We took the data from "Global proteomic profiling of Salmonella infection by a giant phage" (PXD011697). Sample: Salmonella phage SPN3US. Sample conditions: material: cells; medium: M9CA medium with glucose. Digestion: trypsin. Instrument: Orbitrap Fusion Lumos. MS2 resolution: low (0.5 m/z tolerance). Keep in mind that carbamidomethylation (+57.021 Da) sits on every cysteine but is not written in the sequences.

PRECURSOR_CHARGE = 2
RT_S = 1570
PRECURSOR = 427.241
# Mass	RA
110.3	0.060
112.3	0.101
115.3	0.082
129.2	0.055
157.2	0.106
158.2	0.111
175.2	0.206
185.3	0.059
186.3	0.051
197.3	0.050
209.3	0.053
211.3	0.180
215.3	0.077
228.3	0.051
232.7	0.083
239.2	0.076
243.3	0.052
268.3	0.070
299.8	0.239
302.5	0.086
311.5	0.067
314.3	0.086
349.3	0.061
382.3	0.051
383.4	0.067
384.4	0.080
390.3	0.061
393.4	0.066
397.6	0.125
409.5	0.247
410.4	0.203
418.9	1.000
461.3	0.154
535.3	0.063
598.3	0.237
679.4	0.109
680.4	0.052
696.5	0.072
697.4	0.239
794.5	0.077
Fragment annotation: y1 +R = 175.2 | y4 +ASG = 390.3 | y5 +A = 461.3 | y6 +H = 598.3 | y6(2+) = 299.8 | y7 +V = 697.4 | y7(2+) = 349.3 | b3 +RVH = 393.4 | b4(2+) +A = 232.7 | b5 +A = 535.3 | b7 +SG = 679.4 | y1-18 = 157.2 | y1-17 = 158.2 | y2-17 = 215.3 | b2-17 = 239.2 | a1 = 129.2 | a2 = 228.3
Ranking:
  RVHAASGR - 0.99
Calculated monoisotopic mass: 852.4678 Da; Explained intensity: 40%; Bonds covered: 6 of 7; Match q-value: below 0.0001; Observed mass: 852.467 Da